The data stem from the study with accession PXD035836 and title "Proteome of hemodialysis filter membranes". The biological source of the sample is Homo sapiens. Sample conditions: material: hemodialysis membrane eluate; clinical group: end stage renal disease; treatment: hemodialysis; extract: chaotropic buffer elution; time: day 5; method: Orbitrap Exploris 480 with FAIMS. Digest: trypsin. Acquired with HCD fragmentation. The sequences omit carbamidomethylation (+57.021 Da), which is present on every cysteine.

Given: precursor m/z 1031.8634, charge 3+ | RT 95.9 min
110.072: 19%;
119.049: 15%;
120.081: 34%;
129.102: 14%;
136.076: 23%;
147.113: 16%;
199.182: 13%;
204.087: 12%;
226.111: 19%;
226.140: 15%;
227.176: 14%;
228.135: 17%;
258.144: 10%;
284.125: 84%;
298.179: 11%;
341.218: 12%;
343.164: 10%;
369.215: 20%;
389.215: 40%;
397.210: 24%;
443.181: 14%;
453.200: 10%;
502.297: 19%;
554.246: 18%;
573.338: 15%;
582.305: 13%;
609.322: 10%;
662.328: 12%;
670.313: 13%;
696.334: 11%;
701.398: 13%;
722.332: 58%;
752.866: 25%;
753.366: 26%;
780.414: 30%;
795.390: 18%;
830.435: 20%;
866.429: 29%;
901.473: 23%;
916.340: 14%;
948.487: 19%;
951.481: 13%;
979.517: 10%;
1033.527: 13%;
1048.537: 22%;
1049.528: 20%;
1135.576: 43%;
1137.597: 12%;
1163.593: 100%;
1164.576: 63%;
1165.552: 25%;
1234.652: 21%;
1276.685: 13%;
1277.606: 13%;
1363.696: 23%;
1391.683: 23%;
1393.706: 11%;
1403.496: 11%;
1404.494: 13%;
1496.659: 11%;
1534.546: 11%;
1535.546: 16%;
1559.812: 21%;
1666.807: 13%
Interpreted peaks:
- 120.081: imm. F
- 129.102: y1-H2O
- 147.113: y1
- 199.182: a2
- 227.176: b2
- 258.144: y2-NH3
- 341.218: INL internal
- 343.164: DIN internal
- 389.215: y3
- 443.181: PETD internal
- 453.200: PPEE internal
- 502.297: y4
- 554.246: PPEET internal
- 573.338: y5
- 609.322: y11-NH3++
- 701.398: y6
- 780.414: b7
- 830.435: y7
- 901.473: y8
- 948.487: b9
- 951.481: y17-H2O++
- 1048.537: y9
- 1135.576: y10
- 1234.652: y11
- 1363.696: y12
Matches: {"LIPPEETPAPETDINLEVSFAEQALNQK": "99%"}
Modified residues: none; Calculated mass: 3092.5554 Da; Precursor error: +4.2 ppm; Bonds covered: 14 of 27; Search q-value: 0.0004; Organism: Homo sapiens; Neutral mass: 3092.568 Da; Residues whose order the peaks leave open: P3-T7, P8-A9, P10-L16, N26-Q27